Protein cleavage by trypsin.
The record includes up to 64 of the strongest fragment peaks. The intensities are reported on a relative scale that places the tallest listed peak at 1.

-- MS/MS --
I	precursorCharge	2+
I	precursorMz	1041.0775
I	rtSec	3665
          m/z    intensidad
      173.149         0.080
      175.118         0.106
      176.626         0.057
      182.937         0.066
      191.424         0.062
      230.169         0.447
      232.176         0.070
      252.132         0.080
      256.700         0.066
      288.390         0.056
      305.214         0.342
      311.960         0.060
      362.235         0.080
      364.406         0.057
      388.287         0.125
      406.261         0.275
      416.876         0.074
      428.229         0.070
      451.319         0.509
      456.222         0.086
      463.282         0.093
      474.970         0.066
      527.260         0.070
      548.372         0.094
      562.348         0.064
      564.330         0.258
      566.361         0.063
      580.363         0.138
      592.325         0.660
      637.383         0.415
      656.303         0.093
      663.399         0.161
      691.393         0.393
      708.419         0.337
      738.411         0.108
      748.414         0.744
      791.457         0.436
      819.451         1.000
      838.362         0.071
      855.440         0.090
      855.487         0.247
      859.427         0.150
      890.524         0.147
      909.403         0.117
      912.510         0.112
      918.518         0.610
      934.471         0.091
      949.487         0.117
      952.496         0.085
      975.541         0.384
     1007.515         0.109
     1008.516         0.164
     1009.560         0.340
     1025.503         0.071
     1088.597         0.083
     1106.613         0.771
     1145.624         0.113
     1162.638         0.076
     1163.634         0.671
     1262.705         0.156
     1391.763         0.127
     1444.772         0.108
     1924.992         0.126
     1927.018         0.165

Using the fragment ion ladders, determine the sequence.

In neutral form, the 2+ precursor at m/z 1041.0775 has a mass of 2080.140 Da.

y ladder from the C-terminus, baseline water + proton = 19.018:
y1 451.319: +432.301 = K(+304.21)
y2 580.363: +129.044 = E
y3 637.383: +57.020 = G
y4 708.419: +71.036 = A
y5 855.487: +147.068 = F
y6 912.510: +57.023 = G
y7 1009.560: +97.050 = P
y8 1106.613: +97.053 = P
y9 1163.634: +57.021 = G
y10 1262.705: +99.071 = V
From the last y ion to the intact peptide (MH+): 818.44 = residues not identified by this step

b-ion series, N-terminus onward, starting at 1.007 (a proton):
b1 406.261: +405.254 = T with the terminal +304.21
b2 463.282: +57.021 = G
b3 592.325: +129.043 = E
b4 691.393: +99.068 = V
b5 748.414: +57.021 = G
b6 819.451: +71.037 = A
b7 918.518: +99.067 = V
b8 975.541: +57.023 = G
b? 1444.772: +469.231 = residues not identified by this step
From the end of the b ladder to the whole peptide (MH+, less water): 618.37 = perhaps K(+304.21) + W (order unknown)

We match the spectrum to [TMTpro]-TGEVGAVGPPGFAGEK[TMTpro], calculated mass 2080.145 Da.

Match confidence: 0.99
Peak annotations:
819.45: b6
1106.61: y8
748.41: b5
1163.63: y9
592.33: b3
918.52: b7
451.32: y1
791.46: a6
637.38: y3
691.39: b4
975.54: b8
305.21: tag ion
1009.56: y7
708.42: y4
406.26: b1
564.33: a3
855.49: y5
663.40: a4
1262.71: y10
890.52: a7
580.36: y2
1145.62: y9-H2O
912.51: y6
1444.77: b13
463.28: b2
1088.60: y8-H2O
252.13: GPP internal
527.26: PPGFAG internal
562.35: y2-H2O